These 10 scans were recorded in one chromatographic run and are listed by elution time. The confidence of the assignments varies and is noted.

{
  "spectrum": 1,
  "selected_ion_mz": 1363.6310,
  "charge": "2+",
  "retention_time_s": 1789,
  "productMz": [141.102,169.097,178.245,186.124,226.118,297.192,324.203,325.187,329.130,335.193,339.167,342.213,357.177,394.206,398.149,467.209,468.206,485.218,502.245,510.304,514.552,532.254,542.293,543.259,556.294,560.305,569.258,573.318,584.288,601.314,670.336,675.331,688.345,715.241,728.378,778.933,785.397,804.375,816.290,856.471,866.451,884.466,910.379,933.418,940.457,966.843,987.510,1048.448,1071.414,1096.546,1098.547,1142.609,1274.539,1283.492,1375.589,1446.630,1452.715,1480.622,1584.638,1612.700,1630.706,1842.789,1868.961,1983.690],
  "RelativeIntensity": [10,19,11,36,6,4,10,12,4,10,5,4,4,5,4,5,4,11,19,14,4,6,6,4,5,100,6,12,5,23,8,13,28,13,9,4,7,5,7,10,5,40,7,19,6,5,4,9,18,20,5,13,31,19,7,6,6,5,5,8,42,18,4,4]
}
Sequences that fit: {"GVK(cam)C(cam)VSPVPDPSATPEDEEDPQSTK": "low", "(cam)-GVKC(cam)VSPVPDPSATPEDEEDPQSTK": "very low"}
The site of the modification is ambiguous.
Marked peaks (top candidate):
y3	335.193
y5	560.305
y6	675.331
y7	804.375
y8	933.418
y9	1048.448
y11	1274.539
y12	1375.589
y13	1446.630
y15	1630.706
y17	1842.789
b3	342.213
b4	502.245
b5	601.314
b6	688.345
b7	785.397
b8	884.466
b10	1096.546
b14	1452.715
y5-H2O	542.293
y15-H2O	1612.700
b3-H2O	324.203
b3-NH3	325.187
b4-NH3	485.218
b5-NH3	584.288
b6-H2O	670.336
b8-H2O	866.451
a5	573.318
a8	856.471
internal PQ	226.118
internal PSAT	357.177
internal PDPSA	468.206
internal K(cam)C(cam)VS	532.254
internal PDPSAT	569.258
internal PEDEED	715.241

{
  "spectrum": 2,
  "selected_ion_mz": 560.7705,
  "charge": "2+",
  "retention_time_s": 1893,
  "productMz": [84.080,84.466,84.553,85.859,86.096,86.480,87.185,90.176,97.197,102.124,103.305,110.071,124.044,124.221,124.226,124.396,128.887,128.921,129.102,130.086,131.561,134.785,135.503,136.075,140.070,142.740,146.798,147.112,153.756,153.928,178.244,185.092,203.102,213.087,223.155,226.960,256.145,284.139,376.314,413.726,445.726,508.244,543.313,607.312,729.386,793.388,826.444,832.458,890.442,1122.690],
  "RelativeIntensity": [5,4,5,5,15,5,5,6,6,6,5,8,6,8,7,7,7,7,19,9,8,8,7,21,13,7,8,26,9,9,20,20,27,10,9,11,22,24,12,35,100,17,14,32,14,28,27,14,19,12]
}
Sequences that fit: {"ETPWVM(ox)E(me)AK": "fairly high"}
Marked peaks:
y1	147.112
y4	508.244
y5	607.312
y6	793.388
y7	890.442
y7++	445.726
y1-H2O	129.102
y1-NH3	130.086
y5-CH4SO	543.313
y7-CH4SO	826.444
y7-CH4SO++	413.726
b2-H2O	213.087
a2	203.102
imm K-NH3	84.080

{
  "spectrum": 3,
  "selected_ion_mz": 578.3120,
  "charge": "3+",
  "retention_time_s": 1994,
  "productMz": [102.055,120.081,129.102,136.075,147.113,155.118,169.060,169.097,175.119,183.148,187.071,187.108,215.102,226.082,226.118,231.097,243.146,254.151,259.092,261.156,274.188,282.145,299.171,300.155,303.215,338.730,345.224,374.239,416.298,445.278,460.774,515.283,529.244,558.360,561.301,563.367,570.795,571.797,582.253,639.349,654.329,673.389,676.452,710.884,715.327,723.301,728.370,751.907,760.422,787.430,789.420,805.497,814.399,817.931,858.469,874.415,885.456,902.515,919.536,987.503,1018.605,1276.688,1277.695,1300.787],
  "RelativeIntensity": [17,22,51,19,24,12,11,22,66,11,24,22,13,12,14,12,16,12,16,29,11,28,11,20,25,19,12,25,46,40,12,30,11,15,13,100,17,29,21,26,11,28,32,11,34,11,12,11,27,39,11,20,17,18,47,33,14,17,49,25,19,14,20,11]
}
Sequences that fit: no peptide assigned

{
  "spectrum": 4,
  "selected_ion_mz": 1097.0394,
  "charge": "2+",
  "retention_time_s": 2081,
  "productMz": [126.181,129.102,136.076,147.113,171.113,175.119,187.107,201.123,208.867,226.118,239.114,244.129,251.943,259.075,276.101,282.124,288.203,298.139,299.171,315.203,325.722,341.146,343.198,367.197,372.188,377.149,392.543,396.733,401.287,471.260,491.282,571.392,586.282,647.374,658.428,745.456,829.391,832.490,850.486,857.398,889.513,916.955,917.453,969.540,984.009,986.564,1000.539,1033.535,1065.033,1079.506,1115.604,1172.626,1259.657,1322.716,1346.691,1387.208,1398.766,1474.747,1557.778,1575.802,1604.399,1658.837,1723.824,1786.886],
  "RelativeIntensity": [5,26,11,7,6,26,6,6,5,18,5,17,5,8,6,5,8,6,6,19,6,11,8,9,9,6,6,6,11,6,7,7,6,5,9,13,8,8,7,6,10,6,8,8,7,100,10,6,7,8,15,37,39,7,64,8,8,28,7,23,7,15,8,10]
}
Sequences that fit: unassigned

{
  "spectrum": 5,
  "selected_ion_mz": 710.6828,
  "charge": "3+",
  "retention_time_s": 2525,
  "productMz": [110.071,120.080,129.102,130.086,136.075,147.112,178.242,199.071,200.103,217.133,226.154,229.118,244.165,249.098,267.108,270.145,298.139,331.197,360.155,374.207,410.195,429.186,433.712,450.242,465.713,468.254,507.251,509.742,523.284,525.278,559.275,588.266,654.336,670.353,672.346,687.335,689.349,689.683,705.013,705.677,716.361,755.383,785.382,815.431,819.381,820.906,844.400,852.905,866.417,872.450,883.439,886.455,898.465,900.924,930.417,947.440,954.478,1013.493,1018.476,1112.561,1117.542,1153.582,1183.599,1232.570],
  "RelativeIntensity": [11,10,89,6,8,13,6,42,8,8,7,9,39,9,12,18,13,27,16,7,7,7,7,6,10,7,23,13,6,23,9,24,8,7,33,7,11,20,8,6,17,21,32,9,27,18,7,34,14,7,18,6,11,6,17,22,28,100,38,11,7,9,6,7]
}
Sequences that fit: {"(+26)-DGVKPFDLDVAQM(ox)FGHSPK": "fairly high"}
Marked peaks:
y1	147.112
y2	244.165
y3	331.197
y4	468.254
y5	525.278
y6	672.346
y7	819.381
y7++	410.195
y8	947.440
y9	1018.476
y9++	509.742
y10	1117.542
y10++	559.275
y11	1232.570
y15++	852.905
b2	199.071
b3	298.139
b5	523.284
b6	670.353
b7	785.382
b8	898.465
b9	1013.493
b9++	507.251
b10	1112.561
b11	1183.599
y1-H2O	129.102
y1-NH3	130.086
y2-H2O	226.154
y4-H2O	450.242
y6-H2O	654.336
y7-CH4SO	755.383
y8-CH4SO	883.439
y8-NH3	930.417
y8-NH3++	465.713
y9-CH4SO	954.478
y15-CH4SO++	820.906
y15-NH3++	844.400
a3	270.145
precursor-CH4SO+++	689.349
internal AQ	200.103
internal DL	229.118
internal PFD	360.155
internal FGHS	429.186
internal PFDLD	588.266
internal PFDLDV	687.335
imm H	110.071
imm F	120.080
precursor-CH4SO+++ isotope	689.683

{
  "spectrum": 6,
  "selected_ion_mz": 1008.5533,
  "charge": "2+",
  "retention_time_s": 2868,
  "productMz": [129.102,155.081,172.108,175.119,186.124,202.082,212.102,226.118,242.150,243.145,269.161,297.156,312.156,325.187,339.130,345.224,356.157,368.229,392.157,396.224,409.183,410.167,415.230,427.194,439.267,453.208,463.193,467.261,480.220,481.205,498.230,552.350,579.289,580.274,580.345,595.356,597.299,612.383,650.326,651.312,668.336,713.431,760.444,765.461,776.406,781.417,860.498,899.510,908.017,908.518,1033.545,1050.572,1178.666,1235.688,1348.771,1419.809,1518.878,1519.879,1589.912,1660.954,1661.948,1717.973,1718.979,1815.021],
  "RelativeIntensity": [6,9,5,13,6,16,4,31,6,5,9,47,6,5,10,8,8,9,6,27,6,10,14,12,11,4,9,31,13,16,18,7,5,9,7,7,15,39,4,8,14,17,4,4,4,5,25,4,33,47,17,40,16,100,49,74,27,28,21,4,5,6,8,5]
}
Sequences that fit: {"SNPGAAVAIGKW(kyn)FTPGLGLR": "fairly high"}
Marked peaks:
y1	175.119
y3	345.224
y6	612.383
y7	713.431
y8	860.498
y9	1050.572
y10	1178.666
y11	1235.688
y12	1348.771
y13	1419.809
y14	1518.878
y15	1589.912
y16	1660.954
y17	1717.973
y18	1815.021
y18++	908.017
b2	202.082
b4	356.157
b5	427.194
b6	498.230
b7	597.299
b8	668.336
b9	781.417
y6-NH3	595.356
y9-NH3	1033.545
y18-NH3++	899.510
b4-NH3	339.130
b5-H2O	409.183
b5-NH3	410.167
b6-H2O	480.220
b6-NH3	481.205
b7-H2O	579.289
b7-NH3	580.274
b8-H2O	650.326
b8-NH3	651.312
internal PG	155.081
internal GK	186.124
internal NP	212.102
internal PGA	226.118
internal AAV	242.150
internal PGAA	297.156
internal PGLG	325.187
internal PGAAV	396.224
internal PGAAVA	467.261
y18++ isotope	908.518
y14 isotope	1519.879
y16 isotope	1661.948
y17 isotope	1718.979

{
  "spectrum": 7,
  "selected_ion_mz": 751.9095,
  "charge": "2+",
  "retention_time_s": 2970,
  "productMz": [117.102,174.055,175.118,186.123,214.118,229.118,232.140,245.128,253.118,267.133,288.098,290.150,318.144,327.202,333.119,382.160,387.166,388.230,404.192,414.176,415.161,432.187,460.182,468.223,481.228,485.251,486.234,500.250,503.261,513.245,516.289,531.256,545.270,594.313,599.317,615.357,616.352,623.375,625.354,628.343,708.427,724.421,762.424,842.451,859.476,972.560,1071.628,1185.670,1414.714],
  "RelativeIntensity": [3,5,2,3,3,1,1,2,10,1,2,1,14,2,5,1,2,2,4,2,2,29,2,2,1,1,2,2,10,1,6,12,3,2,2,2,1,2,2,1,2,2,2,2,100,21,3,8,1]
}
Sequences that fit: {"VW(diox)NVIPFVGAGVGR": "fairly high"}
Marked peaks:
y1	175.118
y2	232.140
y4	388.230
y6	516.289
y7	615.357
y8	762.424
y9	859.476
y10	972.560
y11	1071.628
y12	1185.670
b2	318.144
b3	432.187
b4	531.256
y9-NH3	842.451
b3-H2O	414.176
b3-NH3	415.161
b4-H2O	513.245
a2	290.150
a3	404.192
a4	503.261
internal NV-CO	186.123
internal NV	214.118
internal PF	245.128
internal NVI	327.202
internal W(diox)N	333.119
internal W(diox)NVI	545.270

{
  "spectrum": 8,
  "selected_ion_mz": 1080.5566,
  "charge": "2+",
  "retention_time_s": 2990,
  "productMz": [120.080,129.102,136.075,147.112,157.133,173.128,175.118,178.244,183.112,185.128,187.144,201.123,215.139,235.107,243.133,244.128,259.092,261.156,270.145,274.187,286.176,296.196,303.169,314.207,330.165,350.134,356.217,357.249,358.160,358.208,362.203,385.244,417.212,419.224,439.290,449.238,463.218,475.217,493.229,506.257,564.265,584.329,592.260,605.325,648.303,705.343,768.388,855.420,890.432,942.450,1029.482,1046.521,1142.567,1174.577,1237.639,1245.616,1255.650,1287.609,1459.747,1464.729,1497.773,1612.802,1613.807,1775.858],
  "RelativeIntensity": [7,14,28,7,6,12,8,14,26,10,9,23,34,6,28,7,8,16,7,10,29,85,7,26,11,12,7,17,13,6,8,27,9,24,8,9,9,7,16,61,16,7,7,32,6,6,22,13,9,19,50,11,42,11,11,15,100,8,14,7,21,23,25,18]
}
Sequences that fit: unidentified

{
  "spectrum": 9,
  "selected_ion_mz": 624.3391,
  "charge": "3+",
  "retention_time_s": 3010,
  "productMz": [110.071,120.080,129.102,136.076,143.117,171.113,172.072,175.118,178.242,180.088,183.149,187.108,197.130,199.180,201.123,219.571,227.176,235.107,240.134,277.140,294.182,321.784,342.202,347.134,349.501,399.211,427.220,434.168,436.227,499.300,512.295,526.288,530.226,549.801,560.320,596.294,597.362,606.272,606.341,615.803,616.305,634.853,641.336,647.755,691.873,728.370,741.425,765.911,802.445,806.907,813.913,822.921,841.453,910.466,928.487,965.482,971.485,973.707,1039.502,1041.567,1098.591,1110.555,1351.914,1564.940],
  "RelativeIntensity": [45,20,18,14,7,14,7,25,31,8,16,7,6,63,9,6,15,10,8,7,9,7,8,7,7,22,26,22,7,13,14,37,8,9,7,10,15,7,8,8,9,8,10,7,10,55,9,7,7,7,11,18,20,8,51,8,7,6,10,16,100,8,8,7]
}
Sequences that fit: {"ILDFNGIGLSLSEISHR": "high"}
Marked peaks:
y1	175.118
y3	399.211
y4	512.295
y5	641.336
y6	728.370
y7	841.453
y8	928.487
y9	1041.567
y10	1098.591
y10++	549.801
y11++	606.341
y12++	634.853
y13++	691.873
y15++	822.921
b2	227.176
b3	342.202
y8-H2O	910.466
y15-H2O++	813.913
a2	199.180
internal GI-CO	143.117
internal GI	171.113
internal NG	172.072
internal LS	201.123
internal DFNG	434.168
imm H	110.071
imm F	120.080

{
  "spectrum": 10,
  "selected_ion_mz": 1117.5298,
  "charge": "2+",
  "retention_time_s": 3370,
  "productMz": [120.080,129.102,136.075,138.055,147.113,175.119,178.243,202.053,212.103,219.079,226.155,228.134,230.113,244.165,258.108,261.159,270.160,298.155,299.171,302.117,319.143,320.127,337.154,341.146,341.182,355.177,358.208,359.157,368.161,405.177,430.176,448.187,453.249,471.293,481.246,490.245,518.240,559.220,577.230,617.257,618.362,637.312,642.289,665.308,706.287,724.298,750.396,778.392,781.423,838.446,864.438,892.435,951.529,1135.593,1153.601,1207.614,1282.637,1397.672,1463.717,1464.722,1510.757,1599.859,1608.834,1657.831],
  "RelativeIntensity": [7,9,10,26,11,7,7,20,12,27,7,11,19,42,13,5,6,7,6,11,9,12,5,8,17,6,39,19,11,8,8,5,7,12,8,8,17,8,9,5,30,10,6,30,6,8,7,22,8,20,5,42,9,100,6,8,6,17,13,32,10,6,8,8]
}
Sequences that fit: {"AM(ox)TQEFIDEW(ox)LGYFINPK": "fairly high"}
Marked peaks:
y1	147.113
y2	244.165
y3	358.208
y4	471.293
y5	618.362
y6	781.423
y7	838.446
y8	951.529
y9	1153.601
y10	1282.637
y11	1397.672
y12	1510.757
y13	1657.831
b2	219.079
b3	320.127
b4	448.187
b5	577.230
b6	724.298
y1-H2O	129.102
y2-H2O	226.155
y3-NH3	341.182
b3-H2O	302.117
b4-H2O	430.176
b5-H2O	559.220
b6-H2O	706.287
internal TQE-H2O	341.146
internal TQE	359.157
internal GYF	368.161
internal QEF	405.177
internal LGYF	481.246
imm F	120.080
imm Y	136.075

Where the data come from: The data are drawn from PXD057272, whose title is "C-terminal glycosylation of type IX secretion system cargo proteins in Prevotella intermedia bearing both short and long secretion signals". The sample material stems from Prevotella intermedia ATCC 25611 = DSM 20706. Recorded for this sample: strain: ATCC 25611; medium: brain-heart infusion and tryptic soy broth with hemin, vitamin K and cysteine; time: 24 h growth. enzyme=trypsin. Data were collected on Orbitrap Fusion Lumos.